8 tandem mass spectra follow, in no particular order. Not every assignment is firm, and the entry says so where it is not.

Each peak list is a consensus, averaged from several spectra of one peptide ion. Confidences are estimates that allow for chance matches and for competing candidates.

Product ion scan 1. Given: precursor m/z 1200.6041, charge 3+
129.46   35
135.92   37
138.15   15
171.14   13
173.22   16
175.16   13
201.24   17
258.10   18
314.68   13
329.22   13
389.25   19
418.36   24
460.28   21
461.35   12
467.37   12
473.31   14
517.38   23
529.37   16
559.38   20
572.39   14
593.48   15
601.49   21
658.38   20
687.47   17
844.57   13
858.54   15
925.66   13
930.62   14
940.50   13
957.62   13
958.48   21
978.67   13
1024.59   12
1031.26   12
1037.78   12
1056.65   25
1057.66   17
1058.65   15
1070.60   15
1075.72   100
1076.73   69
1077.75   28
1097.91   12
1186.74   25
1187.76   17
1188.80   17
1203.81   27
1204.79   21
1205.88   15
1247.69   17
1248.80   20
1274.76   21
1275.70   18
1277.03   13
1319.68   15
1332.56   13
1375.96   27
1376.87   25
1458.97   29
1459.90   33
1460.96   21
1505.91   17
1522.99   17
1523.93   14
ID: SLGVKPM(ox)EVVFDSGSTYTYFTAQPYQAVVSALK (highly likely)
Ion assignments: 1075.72 [y10]; 1076.73 [y10 isotope]; 135.92 [immonium Y]; 1203.81 [y11 or b11]; 1375.96 [y13]; 1186.74 [b11-NH3 or y11-NH3]; 1056.65 [b10]; 1376.87 [y13 isotope]; 418.36 [y4]; 517.38 [y5]; 1274.76 [y12]; 258.10 [b3]; 1275.70 [y12 isotope]; 687.47 [y7]; 1505.91 [y14-NH3]; 1522.99 [y14]; 201.24 [b2]; 173.22 [a2]; 858.54 [b8]; 1523.93 [y14 isotope]; 957.62 [b9]; 978.67 [y9]; 467.37 [b5-H2O]

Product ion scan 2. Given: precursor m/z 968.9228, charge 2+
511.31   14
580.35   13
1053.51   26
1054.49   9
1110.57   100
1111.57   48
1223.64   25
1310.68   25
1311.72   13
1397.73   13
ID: TIS(ph)SASSIGSSEGTSEQTK (about even) / TISS(ph)ASSIGSSEGTSEQTK (less likely) / T(ph)ISSASSIGSSEGTSEQTK (less likely)
These differ only in where the modification sits.
Ion assignments under the best match: 1110.57 [y11]; 1111.57 [y11 isotope]; 1053.51 [y10]; 1310.68 [y13]; 1223.64 [y12]; 1397.73 [y14]; 1311.72 [y13 isotope]; 1054.49 [y10 isotope]

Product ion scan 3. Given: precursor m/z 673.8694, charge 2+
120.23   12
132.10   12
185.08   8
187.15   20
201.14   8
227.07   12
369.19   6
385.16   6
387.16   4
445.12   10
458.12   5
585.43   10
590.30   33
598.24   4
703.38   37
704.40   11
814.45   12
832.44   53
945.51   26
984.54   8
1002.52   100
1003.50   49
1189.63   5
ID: TGWGLEISDLKK (highly likely)
Ion assignments: 1002.52 [y9]; 832.44 [y7]; 1003.50 [y9 isotope]; 703.38 [y6]; 590.30 [y5]; 945.51 [y8]; 814.45 [y7-H2O]; 704.40 [y6 isotope]; 984.54 [y9-H2O]; 385.16 [b4-NH3]

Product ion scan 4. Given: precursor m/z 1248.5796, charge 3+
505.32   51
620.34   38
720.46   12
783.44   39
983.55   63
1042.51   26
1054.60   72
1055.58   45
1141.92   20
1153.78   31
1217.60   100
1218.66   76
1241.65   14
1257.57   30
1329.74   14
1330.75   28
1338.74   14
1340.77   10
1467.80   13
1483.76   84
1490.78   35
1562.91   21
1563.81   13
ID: SGHNFQQDQTIVQPGSLESEAC(cam)IYALSYDVSGSR (highly likely)
Ion assignments: 1217.60 [y11]; 1483.76 [b13]; 1218.66 [y11 isotope]; 1054.60 [y10]; 983.55 [y9]; 505.32 [y5]; 1055.58 [y10 isotope]; 783.44 [y7]; 620.34 [y6]; 1490.78 [y13]; 1330.75 [y12]; 1042.51 [b9]; 1562.91 [b28^2]; 1338.74 [b12-NH3]

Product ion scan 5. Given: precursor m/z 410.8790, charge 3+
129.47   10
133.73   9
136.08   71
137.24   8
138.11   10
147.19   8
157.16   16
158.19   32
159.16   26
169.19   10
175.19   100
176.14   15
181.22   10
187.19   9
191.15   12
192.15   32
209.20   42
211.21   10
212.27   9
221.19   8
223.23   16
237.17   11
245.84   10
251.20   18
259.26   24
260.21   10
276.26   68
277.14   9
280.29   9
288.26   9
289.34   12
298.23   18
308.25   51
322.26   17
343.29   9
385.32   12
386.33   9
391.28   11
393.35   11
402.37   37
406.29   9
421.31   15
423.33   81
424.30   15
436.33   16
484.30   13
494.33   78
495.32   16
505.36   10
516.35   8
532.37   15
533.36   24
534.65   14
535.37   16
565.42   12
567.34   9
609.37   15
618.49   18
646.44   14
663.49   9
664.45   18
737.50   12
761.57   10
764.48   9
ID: VAHLNSDAFTR (almost certain)
Ion assignments: 175.19 [y1]; 423.33 [y3]; 494.33 [y4]; 276.26 [y2]; 308.25 [b3]; 158.19 [y1-NH3]; 259.26 [y2-NH3 or b5-H2O^2]; 495.32 [y4 isotope]; 157.16 [y1-H2O]; 535.37 [b5]; 424.30 [y3 isotope]; 609.37 [y5]; 421.31 [b4]; 737.50 [b7]; 393.35 [a4]; 211.21 [b4^2]

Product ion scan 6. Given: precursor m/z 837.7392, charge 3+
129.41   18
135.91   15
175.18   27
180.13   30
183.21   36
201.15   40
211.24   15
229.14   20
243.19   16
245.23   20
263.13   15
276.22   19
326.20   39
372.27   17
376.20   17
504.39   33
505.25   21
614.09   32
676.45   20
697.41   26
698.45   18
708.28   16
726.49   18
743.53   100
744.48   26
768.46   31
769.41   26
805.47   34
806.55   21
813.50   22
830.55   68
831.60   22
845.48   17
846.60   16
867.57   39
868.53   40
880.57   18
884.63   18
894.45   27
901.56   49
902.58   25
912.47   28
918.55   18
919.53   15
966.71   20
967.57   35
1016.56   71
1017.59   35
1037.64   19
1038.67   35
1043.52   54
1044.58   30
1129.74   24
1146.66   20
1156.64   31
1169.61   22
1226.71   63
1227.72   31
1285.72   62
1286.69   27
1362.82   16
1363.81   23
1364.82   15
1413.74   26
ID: SDEASVHSVMIEPLDASPLQETR (almost certain)
Ion assignments: 743.53 [y6]; 1016.56 [y9]; 830.55 [y7]; 1226.71 [y11]; 1285.72 [b12]; 1043.52 [b10]; 901.56 [y8]; 1017.59 [y9 isotope]; 614.09 [y11^2]; 1156.64 [b11]; 1227.72 [y11 isotope]; 1044.58 [b10 isotope]; 912.47 [b9]; 1286.69 [b12 isotope]; 175.18 [y1]; 894.45 [b9-H2O]; 744.48 [y6 isotope]; 902.58 [y8 isotope]; 1129.74 [y10]; 831.60 [y7 isotope]; 813.50 [b8 or y7-NH3]; 276.22 [y2]; 372.27 [y6^2]; 708.28 [b7-H2O]

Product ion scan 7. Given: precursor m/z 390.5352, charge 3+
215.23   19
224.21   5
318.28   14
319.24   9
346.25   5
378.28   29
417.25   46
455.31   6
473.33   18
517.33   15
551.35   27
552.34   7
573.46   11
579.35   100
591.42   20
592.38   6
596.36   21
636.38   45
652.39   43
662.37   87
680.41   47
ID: SRGDYTLTTR (about even)
Ion assignments: 579.35 [b5]; 662.37 [b6-H2O]; 680.41 [b6]; 591.42 [y5]; 473.33 [y4-NH3]; 573.46 [y5-H2O]; 592.38 [y5 isotope]

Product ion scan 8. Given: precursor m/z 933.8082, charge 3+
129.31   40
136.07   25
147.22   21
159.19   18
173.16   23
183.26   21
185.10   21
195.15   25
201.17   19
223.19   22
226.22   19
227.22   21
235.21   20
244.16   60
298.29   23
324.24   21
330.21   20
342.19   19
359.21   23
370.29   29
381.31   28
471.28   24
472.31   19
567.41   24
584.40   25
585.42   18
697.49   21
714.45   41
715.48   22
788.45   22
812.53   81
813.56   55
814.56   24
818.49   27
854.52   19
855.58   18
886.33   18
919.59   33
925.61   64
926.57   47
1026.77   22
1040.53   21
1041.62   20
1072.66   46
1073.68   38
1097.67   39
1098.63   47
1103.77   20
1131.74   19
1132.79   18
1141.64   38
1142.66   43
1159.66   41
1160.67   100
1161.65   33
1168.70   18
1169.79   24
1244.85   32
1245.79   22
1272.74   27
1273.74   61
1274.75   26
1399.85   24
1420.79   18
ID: RLGQELDLFSIQ(deam)DDAGGGLVFWHPK (almost certain)
Ion assignments: 812.53 [b7]; 925.61 [b8]; 244.16 [y2]; 926.57 [y7]; 1072.66 [b9]; 1142.66 [b10-NH3]; 714.45 [y5]; 1159.66 [b10]; 129.31 [a1 or y1-H2O]; 1097.67 [y10]; 1073.68 [b9 isotope]; 1141.64 [b10-H2O]; 381.31 [y3]; 1272.74 [b11]; 584.40 [b5]; 567.41 [y4]; 715.48 [y5 isotope]; 147.22 [y1]; 227.22 [y2-NH3]; 1040.53 [y9]; 697.49 [b6]; 226.22 [y2-H2O]; 159.19 [immonium W]; 1168.70 [y11]

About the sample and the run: The biological material was derived from Zea mays. Fragmentation used: HCD. Fragment tolerance: 0.5 m/z.